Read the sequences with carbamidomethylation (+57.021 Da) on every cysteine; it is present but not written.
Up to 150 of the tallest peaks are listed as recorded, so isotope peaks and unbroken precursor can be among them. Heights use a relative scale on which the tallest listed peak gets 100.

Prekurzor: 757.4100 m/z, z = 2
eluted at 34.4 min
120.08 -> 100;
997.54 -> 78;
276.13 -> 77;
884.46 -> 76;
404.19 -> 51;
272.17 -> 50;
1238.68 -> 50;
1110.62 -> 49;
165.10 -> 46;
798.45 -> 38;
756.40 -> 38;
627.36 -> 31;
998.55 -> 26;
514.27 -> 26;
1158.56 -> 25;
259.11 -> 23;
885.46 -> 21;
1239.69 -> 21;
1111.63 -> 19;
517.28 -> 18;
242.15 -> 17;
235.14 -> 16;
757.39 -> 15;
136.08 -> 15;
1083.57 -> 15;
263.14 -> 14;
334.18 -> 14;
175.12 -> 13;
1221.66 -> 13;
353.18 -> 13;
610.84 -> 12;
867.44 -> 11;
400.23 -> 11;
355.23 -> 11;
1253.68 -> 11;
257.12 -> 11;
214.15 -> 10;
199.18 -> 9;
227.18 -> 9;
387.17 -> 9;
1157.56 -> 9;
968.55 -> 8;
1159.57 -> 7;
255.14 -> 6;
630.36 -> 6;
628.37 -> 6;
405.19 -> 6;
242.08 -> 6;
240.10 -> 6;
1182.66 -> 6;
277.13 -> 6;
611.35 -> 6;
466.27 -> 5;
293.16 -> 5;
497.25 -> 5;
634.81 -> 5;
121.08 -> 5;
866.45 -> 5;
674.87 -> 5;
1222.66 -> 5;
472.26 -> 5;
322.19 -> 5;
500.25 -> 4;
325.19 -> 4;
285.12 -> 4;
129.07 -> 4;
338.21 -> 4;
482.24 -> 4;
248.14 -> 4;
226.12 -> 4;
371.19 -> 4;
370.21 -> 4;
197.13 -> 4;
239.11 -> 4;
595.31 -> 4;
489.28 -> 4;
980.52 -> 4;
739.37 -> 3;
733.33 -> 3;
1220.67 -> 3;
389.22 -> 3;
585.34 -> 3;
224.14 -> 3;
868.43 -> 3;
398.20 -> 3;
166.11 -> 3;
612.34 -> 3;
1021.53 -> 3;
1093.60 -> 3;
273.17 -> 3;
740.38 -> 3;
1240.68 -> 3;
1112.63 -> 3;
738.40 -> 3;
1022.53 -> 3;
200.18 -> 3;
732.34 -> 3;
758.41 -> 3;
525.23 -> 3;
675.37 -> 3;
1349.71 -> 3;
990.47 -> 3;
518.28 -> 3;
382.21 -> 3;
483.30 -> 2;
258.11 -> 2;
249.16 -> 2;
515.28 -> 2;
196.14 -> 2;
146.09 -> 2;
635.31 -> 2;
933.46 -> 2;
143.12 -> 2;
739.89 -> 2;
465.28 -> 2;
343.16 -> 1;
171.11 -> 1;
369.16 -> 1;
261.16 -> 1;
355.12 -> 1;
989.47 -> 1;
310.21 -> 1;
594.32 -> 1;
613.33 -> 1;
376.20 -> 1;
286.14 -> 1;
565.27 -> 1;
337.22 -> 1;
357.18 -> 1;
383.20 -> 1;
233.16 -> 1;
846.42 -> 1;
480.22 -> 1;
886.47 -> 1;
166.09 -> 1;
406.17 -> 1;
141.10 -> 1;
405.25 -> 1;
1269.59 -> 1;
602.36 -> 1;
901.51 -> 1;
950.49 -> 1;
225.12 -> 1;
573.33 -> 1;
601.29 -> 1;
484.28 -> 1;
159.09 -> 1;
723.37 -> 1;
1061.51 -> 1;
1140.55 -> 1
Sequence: FQQLLQELNQPR 99%
Calculated monoisotopic mass: 1512.8049 Da
Precursor mass error: +0.4 ppm
Backbone bonds with an ion: 9 of 11
Source protein: Plasma serine protease inhibitor (SERPINA5, P05154)
Location: 111-122
Residues the ladder does not order: F1-Q2, Q6-E7
What each peak is: 175.12 = y1, 272.17 = y2, 400.23 = y3, 514.27 = y4, 627.36 = y5, 884.46 = y7, 997.54 = y8, 1110.62 = y9, 1238.68 = y10, 276.13 = b2, 404.19 = b3, 517.28 = b4, 630.36 = b5, 255.14 = y2-NH3, 383.20 = y3-NH3, 497.25 = y4-NH3, 739.37 = y6-NH3, 866.45 = y7-H2O, 867.44 = y7-NH3, 980.52 = y8-NH3, 1093.60 = y9-NH3, 1220.67 = y10-H2O, 1221.66 = y10-NH3, 610.84 = y10-H2O++, 1349.71 = y11-NH3, 674.87 = y11-H2O++, 259.11 = b2-NH3, 387.17 = b3-NH3, 500.25 = b4-NH3, 612.34 = b5-H2O, 248.14 = a2, 376.20 = a3, 489.28 = a4, 199.18 = LL-CO internal, 214.15 = QL-CO internal, 226.12 = QP internal, 227.18 = LL internal, 240.10 = QE-H2O internal, 242.15 = QL internal, 257.12 = QQ internal, 258.11 = QE internal, 353.18 = LQE-H2O internal, 355.23 = QLL internal, 357.18 = ELN internal, 370.21 = QQL internal, 371.19 = LQE internal, 484.28 = LLQE internal, 120.08 = imm(F), 121.08 = imm(F) isotope, 200.18 = LL-CO internal isotope, 273.17 = y2 isotope, 405.19 = b3 isotope, 515.28 = y4 isotope, 518.28 = b4 isotope, 675.37 = y11-H2O++ isotope, 740.38 = y6-NH3 isotope, 868.43 = y7-NH3 isotope, 885.46 = y7 isotope, 886.47 = y7 2nd isotope, 998.55 = y8 isotope, 1111.63 = y9 isotope, 1112.63 = y9 2nd isotope, 1222.66 = y10-NH3 isotope, 1239.69 = y10 isotope, 1240.68 = y10 2nd isotope

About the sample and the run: Organism of origin: Homo sapiens. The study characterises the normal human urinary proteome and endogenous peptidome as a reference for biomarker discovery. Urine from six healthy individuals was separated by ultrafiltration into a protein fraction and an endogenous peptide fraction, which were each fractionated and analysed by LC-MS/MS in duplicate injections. Sample conditions: material: urine; clinical group: healthy; extract: protein fraction (ultrafiltration retentate, digested); fraction: fraction 3-5; method: LC-MS/MS, Q Exactive. Fragmented using HCD.